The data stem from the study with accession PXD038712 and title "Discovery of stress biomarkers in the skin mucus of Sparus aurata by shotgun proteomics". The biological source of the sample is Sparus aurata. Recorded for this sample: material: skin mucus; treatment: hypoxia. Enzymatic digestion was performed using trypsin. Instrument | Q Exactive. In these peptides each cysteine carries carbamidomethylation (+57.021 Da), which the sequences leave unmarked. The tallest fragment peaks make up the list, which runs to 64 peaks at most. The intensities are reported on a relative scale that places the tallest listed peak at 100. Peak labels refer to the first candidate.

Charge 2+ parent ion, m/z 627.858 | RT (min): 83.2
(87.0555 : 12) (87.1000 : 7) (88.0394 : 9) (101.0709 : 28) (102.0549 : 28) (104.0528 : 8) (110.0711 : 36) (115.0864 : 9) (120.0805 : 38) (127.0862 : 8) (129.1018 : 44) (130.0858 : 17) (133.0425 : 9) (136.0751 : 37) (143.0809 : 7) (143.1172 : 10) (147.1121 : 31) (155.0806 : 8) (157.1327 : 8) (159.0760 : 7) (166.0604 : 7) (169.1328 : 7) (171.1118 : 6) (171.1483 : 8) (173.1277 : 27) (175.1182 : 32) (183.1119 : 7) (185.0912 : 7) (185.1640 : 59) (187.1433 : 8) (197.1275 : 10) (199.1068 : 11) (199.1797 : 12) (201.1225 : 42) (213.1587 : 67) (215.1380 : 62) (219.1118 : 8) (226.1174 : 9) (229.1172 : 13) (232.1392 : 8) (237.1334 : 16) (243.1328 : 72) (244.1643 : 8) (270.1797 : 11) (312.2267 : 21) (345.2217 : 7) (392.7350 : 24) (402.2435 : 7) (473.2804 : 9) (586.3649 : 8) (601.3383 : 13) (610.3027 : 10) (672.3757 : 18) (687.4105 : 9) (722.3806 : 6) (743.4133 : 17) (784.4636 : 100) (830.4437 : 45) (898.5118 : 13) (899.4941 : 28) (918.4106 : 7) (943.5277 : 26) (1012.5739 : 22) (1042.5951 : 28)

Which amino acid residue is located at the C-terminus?
Arginine (R)

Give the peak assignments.
175.12 → y1+
345.22 → y3+
473.28 → y4+
586.36 → y5+
687.41 → y6+
784.46 → y7+
392.74 → y7++
899.49 → y8+
1012.57 → y9+
243.13 → b2+
215.14 → a2+
88.04 → Imm-D
101.07 → Imm-Q
102.05 → Imm-E

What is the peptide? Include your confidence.
LEIDPTIQAVR
Chance of being right: 0.99

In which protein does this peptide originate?
Cytoskeletal type II keratin 8 (A0A1S6JYS2), residues 108 to 118; the same sequence is also encoded elsewhere (other genes: 1).

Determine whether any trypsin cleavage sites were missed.
No missed sites.

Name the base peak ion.
The signal at m/z 784.4636 is annotated y7+: the last 7 residues (PTIQAVR), charge 1+.

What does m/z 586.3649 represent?
Peak at m/z 586.3649, assigned y5+: the last 5 residues (IQAVR), charge 1+.